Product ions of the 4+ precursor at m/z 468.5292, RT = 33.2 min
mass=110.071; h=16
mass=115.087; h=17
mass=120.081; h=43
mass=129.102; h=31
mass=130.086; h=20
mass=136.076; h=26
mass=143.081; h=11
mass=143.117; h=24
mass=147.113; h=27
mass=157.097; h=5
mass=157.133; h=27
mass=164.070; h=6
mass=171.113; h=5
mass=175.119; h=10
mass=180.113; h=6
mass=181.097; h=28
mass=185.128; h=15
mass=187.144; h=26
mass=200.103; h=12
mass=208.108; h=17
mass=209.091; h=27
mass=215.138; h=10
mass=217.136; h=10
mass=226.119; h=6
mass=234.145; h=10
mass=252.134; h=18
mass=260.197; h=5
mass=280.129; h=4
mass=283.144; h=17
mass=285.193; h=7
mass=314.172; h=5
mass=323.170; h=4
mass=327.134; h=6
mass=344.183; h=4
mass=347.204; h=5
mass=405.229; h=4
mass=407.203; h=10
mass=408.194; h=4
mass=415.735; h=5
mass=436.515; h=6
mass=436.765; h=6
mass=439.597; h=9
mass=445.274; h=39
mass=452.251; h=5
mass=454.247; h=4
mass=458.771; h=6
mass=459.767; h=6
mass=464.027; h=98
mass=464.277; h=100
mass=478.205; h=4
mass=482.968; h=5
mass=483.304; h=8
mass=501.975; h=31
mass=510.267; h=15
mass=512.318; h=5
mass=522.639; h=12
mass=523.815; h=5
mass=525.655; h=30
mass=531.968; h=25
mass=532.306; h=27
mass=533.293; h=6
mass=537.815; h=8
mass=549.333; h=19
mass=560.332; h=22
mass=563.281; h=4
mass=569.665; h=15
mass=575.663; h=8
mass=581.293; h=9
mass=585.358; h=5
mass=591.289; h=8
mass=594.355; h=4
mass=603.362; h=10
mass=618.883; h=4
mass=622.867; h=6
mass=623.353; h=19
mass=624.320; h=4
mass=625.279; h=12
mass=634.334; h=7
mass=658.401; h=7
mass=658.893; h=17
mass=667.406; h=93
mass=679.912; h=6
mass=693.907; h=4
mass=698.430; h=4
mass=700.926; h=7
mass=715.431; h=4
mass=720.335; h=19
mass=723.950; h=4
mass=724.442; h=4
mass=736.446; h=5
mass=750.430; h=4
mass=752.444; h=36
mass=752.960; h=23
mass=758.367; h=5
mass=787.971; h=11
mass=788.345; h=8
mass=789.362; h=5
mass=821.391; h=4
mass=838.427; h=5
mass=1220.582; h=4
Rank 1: QPAAGLPGRPVSRVPQLK
P(correct): 99%
Runners-up: none found
Formula: C83H143N27O22
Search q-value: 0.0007
Precursor neutral mass: 1870.088 Da
Peak annotations: 464.277 prec-NH3⁴⁺; 464.027 prec-H2O⁴⁺; 667.406 y12²⁺; 445.274 y12³⁺; 501.975 y14³⁺; 129.102 y1-H2O; 525.655 y15³⁺; 147.113 y1; 209.091 b2-NH3; 143.117 GL-CO internal; 130.086 y1-NH3; 549.333 y16³⁺; 115.087 AA-CO internal; 208.108 b2-H2O; 658.893 y12-NH3²⁺; 200.103 AAG internal; 787.971 y15²⁺; 143.081 AA internal; 407.203 b5-H2O; 575.663 b17³⁺; 483.304 y13³⁺ iso1; 658.401 y12-H2O²⁺; 436.515 y17⁴⁺; 436.765 y17⁴⁺ iso1; 226.119 b2; 171.113 GL internal; 482.968 y13³⁺; 415.735 b9-H2O²⁺; 260.197 y2; 512.318 y9²⁺; 723.950 y13²⁺; 693.907 b14²⁺; 280.129 b3-NH3; 715.431 y13-NH3²⁺; 618.883 y11²⁺
Another precursor seems to contribute: ALEIYATR (2+, m/z 468.76): 175.119 y1; 185.128 b2; 314.172 b3; 347.204 y3; 510.267 y4; 623.353 y5

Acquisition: The study covers Homo sapiens and Mus musculus. The sample: strain: C57BL/6; material: cerebellum; genotype: Sacs knockout; extract: whole tissue lysate (8 M urea); method: Orbitrap Exploris 480. Protein digestion was performed with trypsin. Dissociation method: HCD.